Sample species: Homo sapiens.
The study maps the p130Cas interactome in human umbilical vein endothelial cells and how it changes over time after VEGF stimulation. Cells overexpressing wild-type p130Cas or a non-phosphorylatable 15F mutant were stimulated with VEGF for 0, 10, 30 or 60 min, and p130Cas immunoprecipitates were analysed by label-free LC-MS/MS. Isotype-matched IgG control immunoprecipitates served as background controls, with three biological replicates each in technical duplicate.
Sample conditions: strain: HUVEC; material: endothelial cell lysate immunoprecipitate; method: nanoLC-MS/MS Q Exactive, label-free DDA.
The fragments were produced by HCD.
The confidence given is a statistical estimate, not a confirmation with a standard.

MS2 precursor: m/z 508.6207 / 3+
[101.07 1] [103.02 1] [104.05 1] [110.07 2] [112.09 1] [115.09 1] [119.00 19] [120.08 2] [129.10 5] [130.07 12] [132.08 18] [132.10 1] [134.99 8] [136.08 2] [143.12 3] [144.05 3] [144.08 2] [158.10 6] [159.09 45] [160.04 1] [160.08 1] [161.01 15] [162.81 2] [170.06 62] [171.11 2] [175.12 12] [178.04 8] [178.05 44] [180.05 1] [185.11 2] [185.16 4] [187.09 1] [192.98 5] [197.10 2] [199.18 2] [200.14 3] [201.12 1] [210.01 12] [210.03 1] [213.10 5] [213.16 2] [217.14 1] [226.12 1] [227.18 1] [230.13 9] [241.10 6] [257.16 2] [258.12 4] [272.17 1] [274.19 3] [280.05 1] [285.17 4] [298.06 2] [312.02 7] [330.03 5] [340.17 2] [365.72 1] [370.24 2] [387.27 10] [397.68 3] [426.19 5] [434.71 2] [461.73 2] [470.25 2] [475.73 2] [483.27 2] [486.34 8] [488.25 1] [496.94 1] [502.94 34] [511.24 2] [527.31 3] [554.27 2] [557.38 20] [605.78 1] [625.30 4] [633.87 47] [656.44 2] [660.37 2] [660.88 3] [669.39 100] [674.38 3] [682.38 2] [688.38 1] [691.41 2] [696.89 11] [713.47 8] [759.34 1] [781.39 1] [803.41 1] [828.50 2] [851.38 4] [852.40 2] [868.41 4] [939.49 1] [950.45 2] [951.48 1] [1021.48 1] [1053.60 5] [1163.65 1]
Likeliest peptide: WAGRPQDGVAVLVR
Estimated probability: 99%
Mods: none | Mass error: +2.2 ppm | Backbone bonds with an ion: 11 of 13 | Protein match: Unconventional myosin-Ic (MYO1C, O00159) | Taxon: Homo sapiens | Precursor neutral mass: 1522.840 Da | Order not fixed by the main ion series: G3-R4, P5-Q6
Fragment assignments: Imm-Q = 101.07, Imm-R-NH3 = 112.09, int(VA-CO) = 143.12, Imm-W = 159.09, int(VA) = 171.11, y1 = 175.12, int(VL-CO) = 185.16, int(VL) = 213.16, int(PQ) = 226.12, a2 = 230.13, y2-NH3 = 257.16, b2 = 258.12, y2 = 274.19, int(AGR) = 285.17, b6-NH3²⁺ = 340.17, y3-NH3 = 370.24, y3 = 387.27, b7-NH3²⁺ = 397.68, b8-NH3²⁺ = 426.19, b8²⁺ = 434.71, b9-NH3²⁺ = 475.73, y4 = 486.34, precursor-NH3³⁺ = 502.94, b10-NH3²⁺ = 511.24, y10²⁺ = 527.31, y5 = 557.38, y12²⁺ = 633.87, y6 = 656.44, y13-H2O²⁺ = 660.37, y13-NH3²⁺ = 660.88, y13²⁺ = 669.39, y7 = 713.47, y8 = 828.50, b8-NH3 = 851.38, b8 = 868.41, b9-NH3 = 950.45, b10-NH3 = 1021.48, y10 = 1053.60